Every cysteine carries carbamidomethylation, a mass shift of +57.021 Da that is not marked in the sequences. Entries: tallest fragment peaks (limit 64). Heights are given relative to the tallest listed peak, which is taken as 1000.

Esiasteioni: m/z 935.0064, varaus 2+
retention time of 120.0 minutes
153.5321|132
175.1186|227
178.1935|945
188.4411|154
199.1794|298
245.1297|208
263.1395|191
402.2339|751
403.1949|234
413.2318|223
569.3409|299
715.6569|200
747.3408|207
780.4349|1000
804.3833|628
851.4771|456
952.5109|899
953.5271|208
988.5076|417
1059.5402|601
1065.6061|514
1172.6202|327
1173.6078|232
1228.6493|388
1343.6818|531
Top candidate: LLEGLDYLTAPNPPSIR
Match confidence: 99%
PTMs: none; Precursor mass error: -3.3 ppm; Explained intensity: 47%; Backbone bonds with an ion: 9 of 16; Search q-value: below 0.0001; From protein: Probable E3 ubiquitin-protein ligase MID2 (MID2, Q9UJV3); Residues: 392-408; Taxon: Homo sapiens; Observed mass: 1867.998 Da; Order not shown by the fragments: L1-G4, P11-N12, P13-I16
Interpreted peaks: 175.1186 (y1); 569.3409 (y5); 780.4349 (y7); 851.4771 (y8); 952.5109 (y9); 1065.6061 (y10); 1228.6493 (y11); 1343.6818 (y12); 413.2318 (b4); 199.1794 (a2)

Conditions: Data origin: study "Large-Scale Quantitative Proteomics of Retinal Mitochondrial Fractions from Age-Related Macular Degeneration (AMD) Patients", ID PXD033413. The specimen is from Homo sapiens. Protein digestion was performed with trypsin. Note that the instrument was Orbitrap Fusion Lumos.